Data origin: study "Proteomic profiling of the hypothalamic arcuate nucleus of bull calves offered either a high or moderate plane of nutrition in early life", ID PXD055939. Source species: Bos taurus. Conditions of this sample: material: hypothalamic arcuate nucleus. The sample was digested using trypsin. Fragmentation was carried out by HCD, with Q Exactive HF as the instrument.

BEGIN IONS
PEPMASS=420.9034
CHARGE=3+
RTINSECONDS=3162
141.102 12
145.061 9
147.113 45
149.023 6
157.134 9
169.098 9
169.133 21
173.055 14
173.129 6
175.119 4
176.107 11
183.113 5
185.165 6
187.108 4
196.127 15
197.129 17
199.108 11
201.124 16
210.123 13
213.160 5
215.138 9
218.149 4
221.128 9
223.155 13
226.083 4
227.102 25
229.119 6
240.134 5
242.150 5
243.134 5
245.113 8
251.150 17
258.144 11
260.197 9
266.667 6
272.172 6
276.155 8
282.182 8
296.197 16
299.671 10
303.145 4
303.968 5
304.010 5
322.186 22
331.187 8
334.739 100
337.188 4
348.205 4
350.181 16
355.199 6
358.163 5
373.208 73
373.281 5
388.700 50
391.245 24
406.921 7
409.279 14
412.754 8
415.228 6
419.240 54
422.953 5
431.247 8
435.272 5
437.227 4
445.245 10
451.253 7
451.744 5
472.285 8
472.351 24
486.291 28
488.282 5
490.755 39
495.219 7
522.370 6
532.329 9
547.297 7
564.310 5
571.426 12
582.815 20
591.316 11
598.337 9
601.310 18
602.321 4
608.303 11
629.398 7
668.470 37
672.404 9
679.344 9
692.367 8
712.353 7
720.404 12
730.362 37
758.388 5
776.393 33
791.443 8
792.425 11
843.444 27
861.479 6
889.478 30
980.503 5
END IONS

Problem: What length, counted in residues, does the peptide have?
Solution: 11 residues.

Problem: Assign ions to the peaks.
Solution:
147.113 → y1 +K
276.155 → y2 +E
373.208 → y3 +P
187.108 → y3++
720.404 → y6 +PLH
791.443 → y7 +A
229.119 → b2 +LD
258.144 → y2-H2O
355.199 → y3-H2O
451.253 → y8-H2O++
451.744 → y8-NH3++
201.124 → a2
415.228 → prec-NH3+++

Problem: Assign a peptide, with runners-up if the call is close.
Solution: LDIQAPLHPEK - 95%
Another precursor seems to contribute: PALHIEDLPEK/3 at m/z 421.23, with b2 169.098, b3 282.182, b4 419.240, y4 486.291, y6 730.362, b7 776.393, y7 843.444, b8 889.478, y8 980.503